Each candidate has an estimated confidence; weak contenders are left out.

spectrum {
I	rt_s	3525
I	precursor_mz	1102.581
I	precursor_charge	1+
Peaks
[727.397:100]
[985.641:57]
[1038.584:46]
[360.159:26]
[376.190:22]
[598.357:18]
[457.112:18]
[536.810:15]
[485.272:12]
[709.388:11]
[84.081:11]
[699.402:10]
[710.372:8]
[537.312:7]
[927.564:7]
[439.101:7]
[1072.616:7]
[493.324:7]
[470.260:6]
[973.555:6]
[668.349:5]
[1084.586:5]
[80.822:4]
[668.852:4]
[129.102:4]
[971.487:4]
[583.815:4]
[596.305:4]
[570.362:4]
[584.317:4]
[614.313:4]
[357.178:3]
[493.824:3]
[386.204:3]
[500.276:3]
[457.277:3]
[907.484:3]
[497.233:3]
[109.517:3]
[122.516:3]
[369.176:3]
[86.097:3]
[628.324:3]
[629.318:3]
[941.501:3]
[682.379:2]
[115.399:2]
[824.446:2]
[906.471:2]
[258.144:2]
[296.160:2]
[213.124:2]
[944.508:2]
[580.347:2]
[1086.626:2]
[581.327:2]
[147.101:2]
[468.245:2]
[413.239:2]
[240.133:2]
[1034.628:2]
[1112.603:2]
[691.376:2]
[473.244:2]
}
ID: KEQVLEPM[+15.9949]L - confident
Monoisotopic mass: 1101.5740 Da
Matched intensity: 53%
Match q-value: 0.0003
Marked peaks: 84.081: imm. K-NH3 | 86.097: imm. L/I | 258.144: b2 | 357.178: internal-EQV | 376.190: y3 | 386.204: b3 | 457.277: a4 | 468.245: b4-NH3 | 470.260: internal-EQVL | 485.272: b4 | 570.362: a5 | 580.347: b5-H2O | 581.327: b5-NH3 | 598.357: b5 | 699.402: a6 | 709.388: b6-H2O | 710.372: b6-NH3 | 727.397: b6 | 824.446: b7 | 907.484: b8-CH4SO | 971.487: b8 | 1038.584: p-CH4SO

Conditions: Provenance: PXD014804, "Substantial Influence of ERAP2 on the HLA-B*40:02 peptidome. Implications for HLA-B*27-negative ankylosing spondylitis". Taxonomy: Homo sapiens. No protease was added before measurement. MS2 spectra: HCD, acquired on Q Exactive.